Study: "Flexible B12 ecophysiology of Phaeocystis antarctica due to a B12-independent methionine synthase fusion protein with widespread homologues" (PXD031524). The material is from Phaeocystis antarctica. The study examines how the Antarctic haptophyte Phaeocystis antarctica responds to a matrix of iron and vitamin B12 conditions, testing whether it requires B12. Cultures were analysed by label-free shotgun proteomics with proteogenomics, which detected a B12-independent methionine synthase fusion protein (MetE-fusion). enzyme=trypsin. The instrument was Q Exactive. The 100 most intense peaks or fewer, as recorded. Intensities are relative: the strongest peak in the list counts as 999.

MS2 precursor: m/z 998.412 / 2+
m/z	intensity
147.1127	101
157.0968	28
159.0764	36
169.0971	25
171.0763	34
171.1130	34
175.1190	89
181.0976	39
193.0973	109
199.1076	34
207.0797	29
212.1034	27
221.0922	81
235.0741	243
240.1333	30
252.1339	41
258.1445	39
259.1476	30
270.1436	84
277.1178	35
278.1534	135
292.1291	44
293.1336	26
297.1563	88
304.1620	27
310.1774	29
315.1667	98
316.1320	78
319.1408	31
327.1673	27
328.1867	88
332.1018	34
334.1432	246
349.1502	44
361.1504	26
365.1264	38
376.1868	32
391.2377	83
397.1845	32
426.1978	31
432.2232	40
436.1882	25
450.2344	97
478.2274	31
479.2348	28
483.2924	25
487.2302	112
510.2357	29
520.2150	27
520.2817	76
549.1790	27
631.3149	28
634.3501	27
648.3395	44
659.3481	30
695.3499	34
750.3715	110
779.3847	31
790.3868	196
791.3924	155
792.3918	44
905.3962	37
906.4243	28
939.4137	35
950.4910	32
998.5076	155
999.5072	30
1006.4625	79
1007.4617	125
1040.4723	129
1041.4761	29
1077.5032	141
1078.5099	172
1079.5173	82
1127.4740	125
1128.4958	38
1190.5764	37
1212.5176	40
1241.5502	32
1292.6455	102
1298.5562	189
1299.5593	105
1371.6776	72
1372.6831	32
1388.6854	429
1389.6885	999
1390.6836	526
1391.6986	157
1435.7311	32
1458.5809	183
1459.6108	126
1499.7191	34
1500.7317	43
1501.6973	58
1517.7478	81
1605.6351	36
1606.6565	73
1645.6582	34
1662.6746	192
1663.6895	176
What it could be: {"M[Oxidation]SVGFC[Carbamidomethyl]GNSTC[Carbamidomethyl]MQEIMK": "near certain, 99%"}
Calculated monoisotopic mass: 1994.8028 Da
Intensity explained: 30%
Organism: Phaeocystis antarctica
Assigned peaks: y(1) (147.1127), b(2)-CH4SO (171.0763), a(2) (207.0797), b(2) (235.0741), b(3)-CH4SO (270.1436), y(2) (278.1534), b(3)-H2O (316.1320), b(4)-CH4SO (327.1673), internal-C[Carbamidomethyl]GN (332.1018), b(3) (334.1432), internal-GFC[Carbamidomethyl] (365.1264), y(3) (391.2377), b(5)-H2O (520.2150), y(4) (520.2817), internal-C[Carbamidomethyl]MQE (549.1790), y(5)-NH3 (631.3149), y(5) (648.3395), y(6) (779.3847), y(7) (939.4137), y(8) (1040.4723), y(8) M+1 (1041.4761), y(9) (1127.4740), y(10) (1241.5502), y(11) (1298.5562), y(11) M+1 (1299.5593), y(12) (1458.5809), y(13) (1605.6351), y(14)-NH3 (1645.6582), y(14) (1662.6746), y(14) M+1 (1663.6895)